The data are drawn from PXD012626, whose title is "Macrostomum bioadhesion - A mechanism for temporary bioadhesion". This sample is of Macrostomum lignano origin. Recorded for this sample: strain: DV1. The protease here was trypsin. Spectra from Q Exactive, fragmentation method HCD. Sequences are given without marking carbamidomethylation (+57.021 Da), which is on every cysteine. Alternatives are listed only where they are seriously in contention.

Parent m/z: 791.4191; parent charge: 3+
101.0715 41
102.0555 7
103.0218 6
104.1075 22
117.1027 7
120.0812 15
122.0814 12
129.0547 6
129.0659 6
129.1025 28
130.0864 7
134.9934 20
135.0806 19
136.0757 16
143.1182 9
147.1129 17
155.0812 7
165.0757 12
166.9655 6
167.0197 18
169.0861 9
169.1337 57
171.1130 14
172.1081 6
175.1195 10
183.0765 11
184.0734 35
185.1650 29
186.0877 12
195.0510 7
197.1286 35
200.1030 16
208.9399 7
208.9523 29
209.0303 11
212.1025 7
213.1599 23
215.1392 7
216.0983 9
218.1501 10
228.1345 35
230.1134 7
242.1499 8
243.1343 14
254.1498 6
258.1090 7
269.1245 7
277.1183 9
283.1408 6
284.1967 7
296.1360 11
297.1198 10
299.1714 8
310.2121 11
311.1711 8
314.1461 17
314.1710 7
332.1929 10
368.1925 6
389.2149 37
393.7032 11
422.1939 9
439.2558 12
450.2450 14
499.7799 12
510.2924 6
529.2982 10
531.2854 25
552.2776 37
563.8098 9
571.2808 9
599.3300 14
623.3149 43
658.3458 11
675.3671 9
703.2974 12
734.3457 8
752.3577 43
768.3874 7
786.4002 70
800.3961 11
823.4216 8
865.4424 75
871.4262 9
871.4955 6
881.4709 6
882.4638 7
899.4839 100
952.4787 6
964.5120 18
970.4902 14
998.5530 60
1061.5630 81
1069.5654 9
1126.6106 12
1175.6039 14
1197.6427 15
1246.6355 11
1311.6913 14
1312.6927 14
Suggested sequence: KGTLEEQIVQANPVLEAYGNAK
Match confidence: 0.99
Could also be: none
Calculated mass: 2371.2383 Da
Observed mass: 2371.235 Da
Order not shown by the fragments: K1-E5
Fragment annotation: b8 (899.4839); y10 (1061.5630); y8 (865.4424); b7 (786.4002); b9 (998.5530); internal PV-28 (169.1337); y7 (752.3577); y6 (623.3149); immonium Q (101.0715); y5 (552.2776); y4 (389.2149); internal VQ (228.1345); internal PV (197.1286); internal IV-28 (185.1650); y1-18 (129.1025); y10^2 (531.2854); internal IV (213.1599); y9 (964.5120); y1 (147.1129); internal QAN (314.1461); internal QA (200.1030); immonium Y (136.0757); b11 (1197.6427); y11 (1175.6039); b12 M+1 (1312.6927); internal LE (243.1343); b8^2 (450.2450); b12 (1311.6913); b11^2 (599.3300); b10 (1126.6106); internal AN (186.0877); b9^2 (499.7799); internal PVLE (439.2558); y12 (1246.6355); b6 (658.3458); internal PVL (310.2121); b7^2 (393.7032); y2 (218.1501); y3 (332.1929); b5 (529.2982); b10^2 (563.8098); internal NPV (311.1711); internal VQA (299.1714); internal QI (242.1499); y7-18 (734.3457); internal LEA (314.1710); b8-17 (882.4638); internal NP (212.1025); y1-17 (130.0864); internal EQ (258.1090); b7-18 (768.3874); immonium E (102.0555); internal EQ-28 (230.1134); internal TL (215.1392); b8-18 (881.4709); internal ANP (283.1408); internal PVLEA (510.2924); internal QA-28 (172.1081)